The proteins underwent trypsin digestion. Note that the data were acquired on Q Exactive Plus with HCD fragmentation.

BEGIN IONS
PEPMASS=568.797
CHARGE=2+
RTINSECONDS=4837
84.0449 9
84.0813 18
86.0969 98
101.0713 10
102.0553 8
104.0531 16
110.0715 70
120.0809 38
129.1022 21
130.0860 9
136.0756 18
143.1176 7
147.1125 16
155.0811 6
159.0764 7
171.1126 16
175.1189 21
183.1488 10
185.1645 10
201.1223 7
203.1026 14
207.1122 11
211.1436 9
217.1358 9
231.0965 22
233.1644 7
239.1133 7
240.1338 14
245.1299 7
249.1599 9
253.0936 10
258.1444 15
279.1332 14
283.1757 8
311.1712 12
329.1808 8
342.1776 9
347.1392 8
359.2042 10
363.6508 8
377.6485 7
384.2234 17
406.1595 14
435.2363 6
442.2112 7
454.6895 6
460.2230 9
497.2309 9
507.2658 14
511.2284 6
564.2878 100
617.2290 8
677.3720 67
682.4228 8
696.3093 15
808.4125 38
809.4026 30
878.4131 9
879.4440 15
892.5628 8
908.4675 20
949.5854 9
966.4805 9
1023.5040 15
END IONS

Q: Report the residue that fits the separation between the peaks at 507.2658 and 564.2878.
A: For a gap of 57.0220, the match is glycine (G), with residue mass 57.0215.

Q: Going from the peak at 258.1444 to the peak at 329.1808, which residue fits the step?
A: That is a gap of 71.0364, so it matches alanine (A) (residue mass 71.0371).

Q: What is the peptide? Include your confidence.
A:
#1 LGSAMIGGFAGR [secure, 99%]

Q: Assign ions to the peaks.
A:
86.0969	immonium L/I
104.0531	immonium M
120.0809	immonium F
143.1176	a2
159.0764	int(SA)
171.1126	b2
175.1189	y1
217.1358	int(MI-CO)
240.1338	b3-H2O
245.1299	int(MI)
258.1444	b3
311.1712	b4-H2O
329.1808	b4
347.1392	int(GSAM)
442.2112	b5-H2O
460.2230	b5
507.2658	y5
564.2878	y6
677.3720	y7
808.4125	y8
879.4440	y9
966.4805	y10
1023.5040	y11

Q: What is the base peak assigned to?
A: The peak at m/z 564.2878 is assigned to y6, which represents the last 6 residues (GGFAGR), charge 1+.